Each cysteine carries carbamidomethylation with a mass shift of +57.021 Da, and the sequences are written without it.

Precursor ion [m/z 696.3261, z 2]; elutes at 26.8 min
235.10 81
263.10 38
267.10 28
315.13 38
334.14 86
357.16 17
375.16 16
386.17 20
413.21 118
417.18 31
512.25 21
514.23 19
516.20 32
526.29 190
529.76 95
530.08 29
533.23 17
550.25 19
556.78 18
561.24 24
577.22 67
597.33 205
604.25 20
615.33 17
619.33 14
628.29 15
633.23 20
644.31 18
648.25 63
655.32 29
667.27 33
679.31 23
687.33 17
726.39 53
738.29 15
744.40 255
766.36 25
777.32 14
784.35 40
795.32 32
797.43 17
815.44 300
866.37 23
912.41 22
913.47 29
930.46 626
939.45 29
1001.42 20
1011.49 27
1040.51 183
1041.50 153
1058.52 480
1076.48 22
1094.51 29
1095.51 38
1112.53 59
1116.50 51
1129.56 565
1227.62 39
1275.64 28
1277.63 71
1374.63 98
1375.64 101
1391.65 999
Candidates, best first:
1) DFAQDAFALHEK	0.99
PTMs: none
Species: Periconia digitata
Precursor neutral mass: 1390.638 Da
Interpreted peaks: 235.10 [a2], 334.14 [b3], 413.21 [y3], 526.29 [y4], 529.76 [y9(2+)], 550.25 [b10-NH3(2+)], 577.22 [b5], 597.33 [y5], 648.25 [b6], 687.33 [precursor-H2O(2+)], 726.39 [y6-H2O], 744.40 [y6], 777.32 [b7-H2O], 795.32 [b7], 797.43 [y7-H2O], 815.44 [y7], 930.46 [y8], 1040.51 [y9-H2O], 1041.50 [y9-NH3], 1058.52 [y9], 1112.53 [y10-NH3], 1116.50 [b10], 1129.56 [y10], 1391.65 [precursor]

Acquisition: organism=Periconia digitata. Sample conditions: strain: Y3 (CNCM I-4278); material: mycelium. The enzyme used for digestion was trypsin. Data acquired on timsTOF Pro.